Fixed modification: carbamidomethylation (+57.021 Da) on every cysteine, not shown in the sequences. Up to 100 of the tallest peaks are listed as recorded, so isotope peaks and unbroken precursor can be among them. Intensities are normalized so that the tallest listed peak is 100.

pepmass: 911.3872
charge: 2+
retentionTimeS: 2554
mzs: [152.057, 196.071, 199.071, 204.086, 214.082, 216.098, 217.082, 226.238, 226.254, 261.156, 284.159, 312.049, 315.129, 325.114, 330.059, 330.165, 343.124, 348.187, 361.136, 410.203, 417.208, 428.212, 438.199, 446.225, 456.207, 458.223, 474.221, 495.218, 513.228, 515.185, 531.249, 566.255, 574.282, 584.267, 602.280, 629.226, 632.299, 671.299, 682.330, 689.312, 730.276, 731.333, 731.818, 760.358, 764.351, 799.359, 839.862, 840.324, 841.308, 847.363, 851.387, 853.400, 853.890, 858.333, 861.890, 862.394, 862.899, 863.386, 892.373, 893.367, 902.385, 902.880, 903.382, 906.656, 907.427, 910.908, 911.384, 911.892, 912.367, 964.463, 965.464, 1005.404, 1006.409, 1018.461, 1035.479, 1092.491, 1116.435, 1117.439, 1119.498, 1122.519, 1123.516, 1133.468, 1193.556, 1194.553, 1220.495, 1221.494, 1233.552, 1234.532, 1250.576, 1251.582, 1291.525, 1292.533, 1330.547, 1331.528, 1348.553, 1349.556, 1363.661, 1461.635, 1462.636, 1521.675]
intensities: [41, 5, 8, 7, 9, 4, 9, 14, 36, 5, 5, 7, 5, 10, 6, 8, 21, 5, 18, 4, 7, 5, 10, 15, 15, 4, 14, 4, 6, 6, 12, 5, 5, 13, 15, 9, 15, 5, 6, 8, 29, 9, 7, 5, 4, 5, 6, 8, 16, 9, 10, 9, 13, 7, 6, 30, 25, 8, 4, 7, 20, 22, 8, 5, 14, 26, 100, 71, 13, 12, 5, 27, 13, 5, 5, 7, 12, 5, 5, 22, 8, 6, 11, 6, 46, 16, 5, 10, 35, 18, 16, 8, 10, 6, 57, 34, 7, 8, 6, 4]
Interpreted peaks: 199.071 (int SE-H2O), 214.082 (b3-H2O), 216.098 (int SQ), 217.082 (int SE), 261.156 (y2), 330.165 (int SEL), 343.124 (b4-H2O), 348.187 (y3), 361.136 (b4), 417.208 (y4-H3PO4), 446.225 (a5), 456.207 (b5-H2O), 474.221 (b5), 513.228 (b6-H2O), 515.185 (y4), 531.249 (b6), 574.282 (a7), 584.267 (b7-H2O), 602.280 (b7), 629.226 (y5), 632.299 (y6-H3PO4), 671.299 (b8-H2O), 682.330 (y13-H3PO4²⁺), 689.312 (b8), 730.276 (y6), 731.333 (y13²⁺), 760.358 (y7-H3PO4), 799.359 (b9-H2O), 840.324 (y7-H2O), 841.308 (y7-NH3), 858.333 (y7), 862.394 (precursor-H3PO4²⁺), 862.899 (precursor-H3PO4²⁺+i), 902.385 (precursor-H2O²⁺), 902.880 (precursor-H2O²⁺+i), 903.382 (precursor-H2O²⁺+2i), 907.427 (y8-H3PO4), 911.384 (precursor²⁺), 911.892 (precursor²⁺+i), 1005.404 (y8), 1006.409 (y8+i), 1035.479 (y9-H3PO4), 1092.491 (b11), 1116.435 (y9-NH3), 1117.439 (y9-NH3+i), 1122.519 (y10-H3PO4), 1123.516 (y10-H3PO4+i), 1133.468 (y9), 1193.556 (b12), 1194.553 (b12+i), 1220.495 (y10), 1221.494 (y10+i), 1250.576 (y12-H3PO4), 1251.582 (y12-H3PO4+i), 1291.525 (y11), 1292.533 (y11+i), 1330.547 (y12-H2O), 1331.528 (y12-NH3), 1348.553 (y12), 1349.556 (y12+i), 1363.661 (y13-H3PO4), 1461.635 (y13), 1462.636 (y13+i)
Likeliest peptide: GSSELGASQFQTNS[Phospho]SNK
Match probability: 0.80
Also possible: GSSELGASQFQTNSS[Phospho]NK 0.20
Precursor neutral mass: 1820.760 Da

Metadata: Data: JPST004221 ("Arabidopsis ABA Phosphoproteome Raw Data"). The biological source of the sample is Arabidopsis thaliana. Sample details: strain: Col-0; genotype: wild type; material: root; treatment: abscisic acid (ABA); dose: 50 µM; time: 0 min; extract: phosphopeptide enrichment (HAMMOC). Protease for the digest: trypsin. Acquisition: HCD on Q Exactive.